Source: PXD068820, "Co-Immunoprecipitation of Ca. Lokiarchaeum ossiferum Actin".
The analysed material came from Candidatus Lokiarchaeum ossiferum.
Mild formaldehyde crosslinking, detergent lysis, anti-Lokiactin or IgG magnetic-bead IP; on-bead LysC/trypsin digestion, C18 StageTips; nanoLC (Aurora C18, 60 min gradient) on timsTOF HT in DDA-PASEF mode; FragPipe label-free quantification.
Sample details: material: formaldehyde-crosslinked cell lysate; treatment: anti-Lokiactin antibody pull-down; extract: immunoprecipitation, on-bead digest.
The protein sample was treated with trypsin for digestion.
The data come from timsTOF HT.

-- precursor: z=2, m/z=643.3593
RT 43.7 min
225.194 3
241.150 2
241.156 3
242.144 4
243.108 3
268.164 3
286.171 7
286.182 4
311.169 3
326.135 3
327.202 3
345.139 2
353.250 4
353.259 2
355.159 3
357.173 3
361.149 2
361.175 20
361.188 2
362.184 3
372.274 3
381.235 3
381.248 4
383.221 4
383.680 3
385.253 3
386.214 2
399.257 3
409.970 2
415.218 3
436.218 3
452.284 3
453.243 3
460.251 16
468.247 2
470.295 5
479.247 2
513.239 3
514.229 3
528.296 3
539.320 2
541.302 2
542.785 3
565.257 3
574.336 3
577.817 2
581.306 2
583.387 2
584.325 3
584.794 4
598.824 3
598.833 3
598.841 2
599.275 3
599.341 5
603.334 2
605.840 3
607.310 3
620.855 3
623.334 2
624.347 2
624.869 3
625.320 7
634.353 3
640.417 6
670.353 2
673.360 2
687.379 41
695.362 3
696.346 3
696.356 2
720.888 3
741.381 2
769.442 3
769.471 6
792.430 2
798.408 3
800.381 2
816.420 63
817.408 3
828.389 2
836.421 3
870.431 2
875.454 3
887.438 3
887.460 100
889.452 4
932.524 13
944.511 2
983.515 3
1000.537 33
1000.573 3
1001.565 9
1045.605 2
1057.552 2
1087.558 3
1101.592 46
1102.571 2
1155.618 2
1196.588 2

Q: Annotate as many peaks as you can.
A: 268.16 is b3-H2O | 286.17 is b3 | 327.20 is internal NIV | 361.19 is y3 | 381.25 is b4-H2O | 399.26 is b4 | 415.22 is internal TLAE | 452.28 is b5-H2O | 460.25 is y4 | 470.30 is b5 | 542.79 is y10-NH3^2 | 598.83 is y11-H2O^2 | 599.34 is b6 | 634.35 is precursor-H2O^2 | 670.35 is y6-NH3 | 687.38 is y6 | 695.36 is b7-H2O | 696.36 is b7-NH3 | 798.41 is y7-H2O | 816.42 is y7 | 870.43 is y8-NH3 | 887.46 is y8 | 983.52 is y9-NH3 | 1000.54 is y9 | 1101.59 is y10

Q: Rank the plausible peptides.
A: AITLAENIVEGR, 99%
Looks chimeric with: GNAIYEGVVLPR [z=2] - 243.11 is b3 | 385.25 is y3 | 640.42 is y6 | 932.52 is y8 | 1045.61 is y9